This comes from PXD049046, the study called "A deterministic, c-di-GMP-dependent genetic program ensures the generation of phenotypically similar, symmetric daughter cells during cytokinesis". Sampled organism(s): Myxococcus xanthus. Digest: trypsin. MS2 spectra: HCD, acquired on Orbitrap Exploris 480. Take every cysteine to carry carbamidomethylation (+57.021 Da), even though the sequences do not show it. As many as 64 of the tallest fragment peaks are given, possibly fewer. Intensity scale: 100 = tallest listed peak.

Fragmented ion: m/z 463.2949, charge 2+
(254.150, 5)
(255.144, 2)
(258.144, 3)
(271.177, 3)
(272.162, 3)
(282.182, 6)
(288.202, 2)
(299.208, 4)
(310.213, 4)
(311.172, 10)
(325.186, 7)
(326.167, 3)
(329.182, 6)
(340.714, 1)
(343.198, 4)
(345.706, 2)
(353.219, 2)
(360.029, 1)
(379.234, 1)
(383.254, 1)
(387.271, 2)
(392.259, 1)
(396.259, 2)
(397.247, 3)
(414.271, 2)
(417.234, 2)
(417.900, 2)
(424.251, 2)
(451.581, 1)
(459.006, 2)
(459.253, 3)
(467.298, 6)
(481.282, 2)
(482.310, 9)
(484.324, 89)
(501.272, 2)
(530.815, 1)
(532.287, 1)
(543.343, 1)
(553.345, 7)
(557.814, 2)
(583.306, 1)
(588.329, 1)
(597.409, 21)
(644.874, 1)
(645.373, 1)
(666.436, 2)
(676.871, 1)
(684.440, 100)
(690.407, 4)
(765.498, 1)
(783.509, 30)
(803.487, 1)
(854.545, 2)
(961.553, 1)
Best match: AAVSLPVLR - 99%
Molecular formula: C42H76N12O11
Monoisotopic mass: 924.5757 Da
Mass error: -0.4 ppm
Share of listed intensity explained: 77%
Cleavages seen: 7 of 8
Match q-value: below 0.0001
From protein: Indole-3-glycerol phosphate synthase (trpC, A0AAE6G519)
Organism: Myxococcus xanthus
Order not fixed by the main ion series: L8-R9
What each peak is: y2 = 288.202; y3 = 387.271; y4 = 484.324; y5 = 597.409; y5++ = 299.208; y6 = 684.440; y7 = 783.509; y7++ = 392.259; y8 = 854.545; b4 = 329.182; y2-NH3 = 271.177; y4-NH3 = 467.298; y6-H2O = 666.436; y7-H2O = 765.498; y7-H2O++ = 383.254; b4-H2O = 311.172; b5-H2O = 424.251; int(AVS) = 258.144; int(LPV) = 310.213; int(VSLP) = 397.247